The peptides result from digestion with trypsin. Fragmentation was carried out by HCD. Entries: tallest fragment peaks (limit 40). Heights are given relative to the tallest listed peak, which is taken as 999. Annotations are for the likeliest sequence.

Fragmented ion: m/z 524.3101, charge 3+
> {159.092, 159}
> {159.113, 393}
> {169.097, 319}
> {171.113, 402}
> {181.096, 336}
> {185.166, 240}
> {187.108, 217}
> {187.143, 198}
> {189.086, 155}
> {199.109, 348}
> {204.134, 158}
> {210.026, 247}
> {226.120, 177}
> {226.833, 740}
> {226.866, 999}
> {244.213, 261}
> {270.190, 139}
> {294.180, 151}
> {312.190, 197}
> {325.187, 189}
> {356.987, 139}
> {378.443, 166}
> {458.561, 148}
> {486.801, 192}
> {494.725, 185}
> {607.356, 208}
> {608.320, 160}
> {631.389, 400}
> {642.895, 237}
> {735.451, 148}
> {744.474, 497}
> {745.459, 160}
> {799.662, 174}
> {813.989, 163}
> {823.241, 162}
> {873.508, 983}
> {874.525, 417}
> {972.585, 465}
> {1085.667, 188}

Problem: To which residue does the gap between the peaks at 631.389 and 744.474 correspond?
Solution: The distance between the peaks is 113.085, which fits the residue mass of leucine or isoleucine (L/I), 113.084.

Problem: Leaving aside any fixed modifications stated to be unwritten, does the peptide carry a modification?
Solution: No modification to report.

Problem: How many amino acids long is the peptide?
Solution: 15 amino acid residues.

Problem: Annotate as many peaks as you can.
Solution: 204.134 y2, 159.113 y3(2+), 631.389 y6, 744.474 y7, 972.585 y9, 1085.667 y10, 187.108 b2, 169.097 b2-H2O, 294.180 internal-PTL-H2O, 312.190 internal-PTL

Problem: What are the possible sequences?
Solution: VSTPTLVEIGRTLGK
Estimated confidence: 99%
Competing matches: nothing close